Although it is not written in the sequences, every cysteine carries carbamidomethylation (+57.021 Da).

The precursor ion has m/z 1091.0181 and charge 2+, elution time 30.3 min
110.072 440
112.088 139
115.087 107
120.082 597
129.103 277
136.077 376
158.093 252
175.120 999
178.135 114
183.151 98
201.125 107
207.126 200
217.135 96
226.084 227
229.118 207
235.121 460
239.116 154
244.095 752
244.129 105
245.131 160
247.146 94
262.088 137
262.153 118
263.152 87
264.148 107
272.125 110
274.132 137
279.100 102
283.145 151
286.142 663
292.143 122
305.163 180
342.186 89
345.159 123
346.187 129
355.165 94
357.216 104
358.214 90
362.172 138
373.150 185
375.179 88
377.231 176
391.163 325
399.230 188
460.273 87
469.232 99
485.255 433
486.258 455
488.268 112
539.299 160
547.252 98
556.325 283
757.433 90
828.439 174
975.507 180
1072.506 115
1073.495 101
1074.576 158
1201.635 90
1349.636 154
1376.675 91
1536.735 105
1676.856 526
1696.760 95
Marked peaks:
175.120,y1
346.187,y3
556.325,y5
828.439,y8
975.507,y9
1074.576,y10
1349.636,y12
229.118,b2
286.142,b3
486.258,b5
158.093,y1-NH3
539.299,y5-NH3
201.125,a2
272.125,DGV internal
362.172,DVF internal
112.088,immonium R-NH3
120.082,immonium F
Possible identities:
#1 IDGVTCSVCDVFGSQPIGNR - almost certain, 99%
Calculated monoisotopic mass: 2179.9990 Da
Mass error: +10.4 ppm
Intensity explained: 37%
Bond coverage: 10 of 19
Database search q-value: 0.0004
Organism: Clonorchis sinensis
Neutral mass: 2180.022 Da
Residues whose order the peaks leave open: I1-D2, V4-T5, C6-V8, C9-D10, G13-Q15, P16-I17, G18-N19

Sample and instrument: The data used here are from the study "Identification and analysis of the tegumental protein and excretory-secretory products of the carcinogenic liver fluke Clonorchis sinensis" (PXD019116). Organisms in this study: Rattus norvegicus and Clonorchis sinensis. Sample conditions: time: adult stage. The peptides result from digestion with trypsin. MS/MS acquired on LTQ Orbitrap Elite.